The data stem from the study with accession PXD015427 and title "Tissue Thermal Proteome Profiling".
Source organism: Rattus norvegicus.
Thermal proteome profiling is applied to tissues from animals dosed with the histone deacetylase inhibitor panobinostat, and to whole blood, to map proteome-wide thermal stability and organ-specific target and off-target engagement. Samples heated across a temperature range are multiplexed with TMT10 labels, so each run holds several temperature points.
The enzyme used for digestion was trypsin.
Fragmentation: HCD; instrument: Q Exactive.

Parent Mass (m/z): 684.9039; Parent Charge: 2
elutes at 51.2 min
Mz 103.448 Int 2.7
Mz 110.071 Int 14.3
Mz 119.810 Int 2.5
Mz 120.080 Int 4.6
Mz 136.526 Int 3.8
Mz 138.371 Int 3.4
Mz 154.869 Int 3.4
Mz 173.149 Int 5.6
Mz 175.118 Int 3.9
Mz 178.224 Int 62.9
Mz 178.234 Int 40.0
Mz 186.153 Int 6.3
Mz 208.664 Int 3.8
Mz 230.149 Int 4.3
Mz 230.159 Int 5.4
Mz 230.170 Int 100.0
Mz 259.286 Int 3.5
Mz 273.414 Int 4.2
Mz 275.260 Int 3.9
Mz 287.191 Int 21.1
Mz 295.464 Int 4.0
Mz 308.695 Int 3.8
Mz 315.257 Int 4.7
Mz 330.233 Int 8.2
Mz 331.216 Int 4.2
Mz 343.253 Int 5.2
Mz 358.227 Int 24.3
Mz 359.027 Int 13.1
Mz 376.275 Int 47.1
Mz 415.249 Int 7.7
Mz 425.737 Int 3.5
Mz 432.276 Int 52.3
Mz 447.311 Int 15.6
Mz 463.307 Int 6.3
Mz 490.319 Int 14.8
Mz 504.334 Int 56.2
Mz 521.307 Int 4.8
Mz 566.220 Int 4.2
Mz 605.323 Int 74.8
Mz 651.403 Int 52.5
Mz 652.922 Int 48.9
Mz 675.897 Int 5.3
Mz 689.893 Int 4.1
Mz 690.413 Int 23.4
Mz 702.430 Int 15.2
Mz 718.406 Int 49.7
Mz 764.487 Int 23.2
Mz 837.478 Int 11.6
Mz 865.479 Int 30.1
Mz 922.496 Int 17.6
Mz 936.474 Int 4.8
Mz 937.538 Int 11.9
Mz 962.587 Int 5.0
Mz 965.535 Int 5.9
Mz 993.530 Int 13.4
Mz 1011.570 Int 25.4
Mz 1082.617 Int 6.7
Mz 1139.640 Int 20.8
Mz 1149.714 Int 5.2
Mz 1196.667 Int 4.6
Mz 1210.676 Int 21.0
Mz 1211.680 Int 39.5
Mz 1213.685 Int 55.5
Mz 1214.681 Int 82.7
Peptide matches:
- (+229.16)-GAGW(+3.99)LFGAK(+229.16) (0.90)
Chemical formula: C59[13C]8H103N13[15N]2O15 | Calculated mass: 1367.7967 Da | Precursor mass error: -2.5 ppm | Share of listed intensity explained: 49% | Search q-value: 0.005 | Protein match: Serine/threonine-protein phosphatase 6 catalytic subunit (Ppp6c, Q64620) | Protein positions: 211-219 | Protein's organism: Rattus norvegicus | Observed mass: 1367.793 Da
Fragment matches:
230.17: tag ion
605.32: b4+
504.33: y3+
651.40: y4+
718.41: b5+
376.28: y1+
865.48: b6+
358.23: b2+
690.41: a5+
764.49: y5+
287.19: b1+
922.50: b7+
447.31: y2+
993.53: b8+
937.54: y6-NH3+
837.48: a6+
330.23: a2+
415.25: b3+
1082.62: y8+
965.54: a8+
675.90: precursor-H2O++
120.08: F immonium